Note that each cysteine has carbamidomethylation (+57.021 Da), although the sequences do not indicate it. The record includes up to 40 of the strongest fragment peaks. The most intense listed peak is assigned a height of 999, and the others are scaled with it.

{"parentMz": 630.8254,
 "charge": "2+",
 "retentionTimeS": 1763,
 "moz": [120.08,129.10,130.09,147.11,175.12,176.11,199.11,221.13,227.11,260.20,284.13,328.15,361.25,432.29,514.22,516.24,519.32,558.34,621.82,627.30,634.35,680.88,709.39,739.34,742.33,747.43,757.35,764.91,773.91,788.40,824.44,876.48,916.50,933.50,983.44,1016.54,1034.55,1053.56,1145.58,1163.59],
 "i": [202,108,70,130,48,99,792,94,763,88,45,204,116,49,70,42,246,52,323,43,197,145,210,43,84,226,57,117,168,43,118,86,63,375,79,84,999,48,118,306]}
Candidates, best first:
1. PETGELDSATLK (0.99)
Molecular formula: C53H89N13O22
Calculated monoisotopic mass: 1259.6245 Da
Mass error: +9.3 ppm
Bonds covered: 11 of 11
Protein: Matrix metalloproteinase-9 (MMP9, P14780)
Organism: Homo sapiens
Precursor neutral mass: 1259.636 Da
Residues the ladder does not order: none
Assigned peaks:
y1: 147.11
y2: 260.20
y3: 361.25
y4: 432.29
y5: 519.32
y6: 634.35
y7: 747.43
y8: 876.48
y9: 933.50
y10: 1034.55
y11: 1163.59
b2: 227.11
b3: 328.15
b5: 514.22
b6: 627.30
b7: 742.33
y1-H2O: 129.10
y1-NH3: 130.09
y10-H2O: 1016.54
y11-H2O: 1145.58
b10-H2O: 983.44
a2: 199.11
precursor-H2O²⁺: 621.82

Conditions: The biological material was derived from Homo sapiens. The experiment used HCD for fragmentation.